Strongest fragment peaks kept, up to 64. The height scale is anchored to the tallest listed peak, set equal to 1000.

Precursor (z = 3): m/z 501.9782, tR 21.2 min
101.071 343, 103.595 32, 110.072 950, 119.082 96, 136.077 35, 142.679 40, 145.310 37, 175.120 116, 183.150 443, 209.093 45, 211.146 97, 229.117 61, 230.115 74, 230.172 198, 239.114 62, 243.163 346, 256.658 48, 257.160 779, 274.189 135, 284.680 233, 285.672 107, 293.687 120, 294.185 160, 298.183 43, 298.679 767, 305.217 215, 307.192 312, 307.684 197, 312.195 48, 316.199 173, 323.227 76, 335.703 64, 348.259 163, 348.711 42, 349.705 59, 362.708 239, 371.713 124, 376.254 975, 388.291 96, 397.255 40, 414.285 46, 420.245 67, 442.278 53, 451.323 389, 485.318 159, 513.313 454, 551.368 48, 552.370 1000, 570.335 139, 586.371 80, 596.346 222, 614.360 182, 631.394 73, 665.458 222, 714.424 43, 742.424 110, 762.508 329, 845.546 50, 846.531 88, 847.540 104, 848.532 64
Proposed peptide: [+304.2071]-AHTQPITK[+304.2071] - very strong
Modifications: a TMTpro tag on the N-terminus and a TMTpro tag on K8 | Calculated mass: 1502.9066 Da | Share of listed intensity explained: 73% | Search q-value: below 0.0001 | Protein: Neurensin-1 (Nrsn1, P97799) | Protein positions: 164-171 | Species: Mus musculus | Precursor neutral mass: 1502.913 Da
Ion assignments:
ion	m/z
y1	451.323
y2	552.370
y3	665.458
y4	762.508
b1	376.254
b2	513.313
b2 2+	257.160
b3	614.360
b3 2+	307.684
b4	742.424
b4 2+	371.713
b5 2+	420.245
b3-H2O	596.346
b3-H2O 2+	298.679
b4-H2O 2+	362.708
a1	348.259
a2	485.318
a3	586.371
a4	714.424
int. PI-CO	183.150
int. PI	211.146
int. TQ	230.115
int. HT	239.114
int. PIT-H2O	294.185
int. PIT	312.195
Imm-Q	101.071
Imm-H	110.072
whole tag	305.217

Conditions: Sample source (organism): Mus musculus. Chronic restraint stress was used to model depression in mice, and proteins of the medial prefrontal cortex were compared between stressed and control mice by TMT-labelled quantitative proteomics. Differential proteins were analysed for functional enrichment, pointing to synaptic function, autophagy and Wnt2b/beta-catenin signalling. Recorded for this sample: material: medial prefrontal cortex. Digestion enzyme: trypsin. Instrument: Orbitrap Fusion Lumos.